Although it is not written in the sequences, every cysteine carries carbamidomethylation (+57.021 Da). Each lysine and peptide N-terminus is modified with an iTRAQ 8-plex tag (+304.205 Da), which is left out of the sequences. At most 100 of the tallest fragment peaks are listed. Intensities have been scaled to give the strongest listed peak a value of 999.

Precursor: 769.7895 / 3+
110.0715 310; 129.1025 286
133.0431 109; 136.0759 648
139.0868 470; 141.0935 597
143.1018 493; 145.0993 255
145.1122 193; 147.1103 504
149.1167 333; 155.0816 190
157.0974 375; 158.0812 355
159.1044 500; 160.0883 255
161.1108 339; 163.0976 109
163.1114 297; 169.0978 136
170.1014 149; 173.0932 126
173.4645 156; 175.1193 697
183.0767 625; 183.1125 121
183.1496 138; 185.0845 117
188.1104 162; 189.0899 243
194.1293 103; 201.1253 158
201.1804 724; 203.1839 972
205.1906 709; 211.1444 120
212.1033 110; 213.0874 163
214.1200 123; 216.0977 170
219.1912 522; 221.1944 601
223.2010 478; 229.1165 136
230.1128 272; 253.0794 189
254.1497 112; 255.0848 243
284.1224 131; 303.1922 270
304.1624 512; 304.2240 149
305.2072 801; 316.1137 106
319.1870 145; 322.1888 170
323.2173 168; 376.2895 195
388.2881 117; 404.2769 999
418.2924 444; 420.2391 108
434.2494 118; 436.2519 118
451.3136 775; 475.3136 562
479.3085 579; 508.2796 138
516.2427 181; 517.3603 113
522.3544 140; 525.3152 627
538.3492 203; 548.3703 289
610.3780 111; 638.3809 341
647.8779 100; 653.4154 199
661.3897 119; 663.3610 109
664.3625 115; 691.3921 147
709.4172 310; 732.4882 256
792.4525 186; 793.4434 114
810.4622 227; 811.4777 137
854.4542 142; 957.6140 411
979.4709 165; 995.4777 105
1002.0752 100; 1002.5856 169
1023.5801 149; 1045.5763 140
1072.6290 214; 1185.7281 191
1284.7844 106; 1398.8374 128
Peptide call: VAYATVNVLDKPGPVR
Conf.: firm
Chemical formula: C91[13C]14H175N27[15N]2O28 | Calculated mass: 2306.3572 Da | Mass error: -4.5 ppm | Explained intensity: 25% | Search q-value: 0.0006 | Precursor neutral mass: 2306.347 Da | Stretches of unproven order: P12-V15
Assigned peaks:
* 136.0759 = immonium Y
* 175.1193 = y1
* 254.1497 = int GPV
* 376.2895 = a1
* 404.2769 = b1
* 475.3136 = b2
* 479.3085 = y6^2
* 508.2796 = y5-17
* 525.3152 = y5
* 610.3780 = a3
* 638.3809 = b3
* 709.4172 = b4
* 792.4525 = b5-18
* 810.4622 = b5
* 957.6140 = y6
* 1023.5801 = b7
* 1072.6290 = y7
* 1185.7281 = y8
* 1284.7844 = y9
* 1398.8374 = y10

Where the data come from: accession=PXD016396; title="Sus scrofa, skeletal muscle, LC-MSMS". The specimen is from Sus scrofa domesticus. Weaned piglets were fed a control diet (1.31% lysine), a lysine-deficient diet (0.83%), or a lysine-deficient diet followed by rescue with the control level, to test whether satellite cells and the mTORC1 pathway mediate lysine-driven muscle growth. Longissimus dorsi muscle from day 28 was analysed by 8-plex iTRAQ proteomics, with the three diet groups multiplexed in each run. Sample conditions: run type: fraction series; strain: Duroc x Landrace x Large White crossbred; material: longissimus dorsi skeletal muscle; multiplexed diets: control (1.31% lysine), lysine deficiency (0.83% lysine), lysine rescue, pooled reference; fraction: 8. Digestion was done with trypsin. Data were collected with HCD fragmentation on Orbitrap Fusion.